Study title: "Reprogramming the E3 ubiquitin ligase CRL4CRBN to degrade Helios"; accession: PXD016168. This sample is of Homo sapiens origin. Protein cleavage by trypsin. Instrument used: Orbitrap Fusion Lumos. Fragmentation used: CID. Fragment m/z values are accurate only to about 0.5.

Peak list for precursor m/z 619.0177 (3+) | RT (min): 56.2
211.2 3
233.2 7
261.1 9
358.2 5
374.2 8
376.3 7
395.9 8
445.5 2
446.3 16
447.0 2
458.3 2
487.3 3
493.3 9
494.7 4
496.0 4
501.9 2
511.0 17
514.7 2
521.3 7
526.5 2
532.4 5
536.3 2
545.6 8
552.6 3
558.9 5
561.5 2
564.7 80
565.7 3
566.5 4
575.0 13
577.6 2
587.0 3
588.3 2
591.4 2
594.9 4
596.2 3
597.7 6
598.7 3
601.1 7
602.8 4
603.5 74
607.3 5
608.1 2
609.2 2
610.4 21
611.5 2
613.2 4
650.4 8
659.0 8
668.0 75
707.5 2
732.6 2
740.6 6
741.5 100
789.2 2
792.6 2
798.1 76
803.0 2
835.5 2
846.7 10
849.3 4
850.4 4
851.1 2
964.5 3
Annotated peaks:
233.2,a2
261.1,b2
358.2,y1-H2O
374.2,b3
376.3,y1
395.9,y3²⁺
446.3,y4²⁺
493.3,a4
511.0,y5²⁺
521.3,b4
564.7,y11³⁺
575.0,y6²⁺
603.5,y7²⁺
650.4,b5
659.0,y8-H2O²⁺
668.0,y8²⁺
707.5,b6
741.5,y9²⁺
798.1,y10²⁺
835.5,b7
846.7,y11²⁺
964.5,b8
Peptide: YPLFEGQETGK[TMT6plex]K[TMT6plex]
Probability: 0.99
PTMs: a TMT 6/10/11-plex tag on K11 and a TMT 6/10/11-plex tag on K12
Monoisotopic mass: 1854.0293 Da
Precursor mass error: +1.1 ppm
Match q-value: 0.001
Protein: Glycine--tRNA ligase (GARS1, P41250)
Location: 723-734
Species: Homo sapiens
Stretches of unproven order: G10-K11